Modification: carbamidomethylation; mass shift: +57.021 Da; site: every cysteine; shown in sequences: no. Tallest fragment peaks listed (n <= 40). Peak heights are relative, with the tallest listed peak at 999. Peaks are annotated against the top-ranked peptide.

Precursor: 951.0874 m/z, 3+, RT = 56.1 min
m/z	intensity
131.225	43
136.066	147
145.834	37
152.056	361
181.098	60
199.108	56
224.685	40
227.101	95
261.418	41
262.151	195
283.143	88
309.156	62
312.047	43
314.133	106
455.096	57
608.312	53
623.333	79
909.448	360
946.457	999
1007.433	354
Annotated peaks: y3 2+ +DAR = 181.098; y18 2+ = 1007.433; b4 2+ = 283.143; b7 +ICA = 909.448
First choice: T(ph)VRKICALDDHVCMAFAGLT(ph)ADAR, 0.60; other, 0.40
Measured neutral mass: 2850.240 Da

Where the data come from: In terms of species, the sample is from Homo sapiens. Digestion of the proteins employed trypsin. Spectrometer: Q Exactive Plus.